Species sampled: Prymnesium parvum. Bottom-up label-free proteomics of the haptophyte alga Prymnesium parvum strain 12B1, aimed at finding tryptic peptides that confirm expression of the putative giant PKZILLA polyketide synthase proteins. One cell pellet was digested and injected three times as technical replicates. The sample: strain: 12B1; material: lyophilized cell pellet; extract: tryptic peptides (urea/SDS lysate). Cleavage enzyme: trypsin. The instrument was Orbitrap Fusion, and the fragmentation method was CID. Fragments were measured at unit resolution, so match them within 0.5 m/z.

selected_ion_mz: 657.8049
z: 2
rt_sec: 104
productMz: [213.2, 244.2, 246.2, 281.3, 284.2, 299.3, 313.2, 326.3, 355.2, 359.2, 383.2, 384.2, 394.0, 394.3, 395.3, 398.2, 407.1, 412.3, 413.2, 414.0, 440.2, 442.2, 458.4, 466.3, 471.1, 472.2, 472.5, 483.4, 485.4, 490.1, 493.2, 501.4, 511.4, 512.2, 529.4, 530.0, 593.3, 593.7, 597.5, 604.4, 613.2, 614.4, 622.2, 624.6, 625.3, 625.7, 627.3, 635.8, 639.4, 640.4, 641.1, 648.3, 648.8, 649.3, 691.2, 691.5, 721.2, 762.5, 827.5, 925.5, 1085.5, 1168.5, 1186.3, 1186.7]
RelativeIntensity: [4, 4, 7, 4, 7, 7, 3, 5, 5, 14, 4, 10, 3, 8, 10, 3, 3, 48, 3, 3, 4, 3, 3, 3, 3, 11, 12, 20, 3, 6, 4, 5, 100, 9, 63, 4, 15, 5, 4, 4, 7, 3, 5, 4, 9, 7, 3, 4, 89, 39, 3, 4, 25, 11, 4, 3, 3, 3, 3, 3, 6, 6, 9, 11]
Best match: KTC[Carbamidomethyl]YANSSQQK
Confidence: very high
Other contenders: none
Mods: carbamidomethylation on C3 | Precursor mass error: -6.2 ppm | Explained intensity: 10% | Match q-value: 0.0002 | Measured neutral mass: 1313.595 Da | Order not shown by the fragments: C3-A5, N6-S7, S8-K11
Peak annotations: 213.2 [b2-NH3], 472.2 [y4-H2O], 490.1 [y4], 593.7 [y10(2+)], 648.8 [precursor-H2O(2+)], 691.2 [y6], 721.2 [b6-NH3], 1085.5 [y9], 1186.3 [y10]